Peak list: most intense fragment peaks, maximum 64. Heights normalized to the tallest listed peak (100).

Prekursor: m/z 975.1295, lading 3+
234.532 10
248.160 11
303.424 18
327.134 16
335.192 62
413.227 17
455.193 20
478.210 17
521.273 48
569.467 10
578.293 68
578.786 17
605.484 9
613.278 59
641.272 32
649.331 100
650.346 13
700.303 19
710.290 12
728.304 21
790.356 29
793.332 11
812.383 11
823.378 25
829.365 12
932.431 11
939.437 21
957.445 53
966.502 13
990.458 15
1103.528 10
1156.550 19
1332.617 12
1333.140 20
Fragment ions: y3 at 413.227, y7 at 823.378, y10 at 1156.550, y10++ at 578.786, y14++ at 790.356, y18++ at 990.458, y20++ at 1103.528, y24++ at 1332.617, b6-H2O at 700.303
Top hit: MKEDDVLIITADHGNDPVHHGTDHTR - 0.90
Calculated monoisotopic mass: 2922.3679 Da | Share of listed intensity explained: 19% | Bonds covered: 7 of 25 | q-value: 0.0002 | Source protein: Phosphopentomutase (deoB, A0ABN3ZCT4)

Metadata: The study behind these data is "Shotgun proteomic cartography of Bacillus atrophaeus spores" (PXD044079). The sample analysed here came from Bacillus atrophaeus ATCC 9372. The sample: strain: ATCC 9372; material: spores; extract: SDS-PAGE single band, trypsin digest. Protein cleavage by trypsin. The experiment used Q Exactive HF as its mass spectrometer.